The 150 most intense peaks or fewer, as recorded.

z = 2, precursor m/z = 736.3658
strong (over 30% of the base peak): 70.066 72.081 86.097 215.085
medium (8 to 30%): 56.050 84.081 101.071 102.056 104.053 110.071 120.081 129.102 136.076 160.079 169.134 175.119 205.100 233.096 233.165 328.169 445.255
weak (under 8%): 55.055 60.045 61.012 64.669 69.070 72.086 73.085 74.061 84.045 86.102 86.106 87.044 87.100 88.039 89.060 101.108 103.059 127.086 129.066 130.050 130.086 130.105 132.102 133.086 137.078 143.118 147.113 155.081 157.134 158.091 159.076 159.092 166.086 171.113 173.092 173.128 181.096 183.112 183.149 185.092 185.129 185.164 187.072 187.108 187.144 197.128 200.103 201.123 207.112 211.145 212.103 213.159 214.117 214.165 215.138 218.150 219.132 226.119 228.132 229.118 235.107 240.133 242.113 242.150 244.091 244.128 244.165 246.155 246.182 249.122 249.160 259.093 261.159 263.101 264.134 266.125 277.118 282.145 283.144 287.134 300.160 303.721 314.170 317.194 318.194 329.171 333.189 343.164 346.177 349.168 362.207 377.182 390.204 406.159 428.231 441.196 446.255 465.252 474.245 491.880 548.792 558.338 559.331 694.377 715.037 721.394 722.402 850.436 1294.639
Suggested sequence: MTLFEEYIQAAR, probability 0.99
Calculated mass: 1470.7177 Da
Mass error: -0.4 ppm
Bonds covered: 9 of 11
Protein: Pyridoxamine 5'-phosphate oxidase-like domain-containing protein (FTRO_0050490, A0A3F3H1X9)
Protein's organism: Fructobacillus tropaeoli
Annotated peaks: 175.119 [y1+], 246.155 [y2+], 317.194 [y3+], 445.255 [y4+], 558.338 [y5+], 721.394 [y6+], 850.436 [y7+], 233.096 [b2+], 346.177 [b3+], 158.091 [y1-NH3+], 428.231 [y4-NH3+], 215.085 [b2-H2O+], 328.169 [b3-H2O+], 205.100 [a2+], 187.144 [int. TL-CO], 197.128 [int. TL-H2O], 200.103 [int. QA], 215.138 [int. TL], 233.165 [int. LF-CO], 242.150 [int. IQ], 249.122 [int. FE-CO], 259.093 [int. EE], 261.159 [int. LF], 277.118 [int. FE], 362.207 [int. TLF], 390.204 [int. LFE], 406.159 [int. FEE], 74.061 [immonium T], 84.045 [immonium E-H2O], 86.097 [immonium L/I], 101.071 [immonium Q], 102.056 [immonium E], 104.053 [immonium M], 120.081 [immonium F], 136.076 [immonium Y], 103.059 [immonium E isotope], 137.078 [immonium Y isotope], 318.194 [y3+ isotope], 329.171 [b3-H2O+ isotope], 446.255 [y4+ isotope], 722.402 [y6+ isotope]

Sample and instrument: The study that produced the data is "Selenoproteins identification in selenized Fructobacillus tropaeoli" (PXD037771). In terms of species, the sample is from Fructobacillus tropaeoli. Protease for the digest: trypsin. MS/MS on Q Exactive HF, fragmentation by HCD.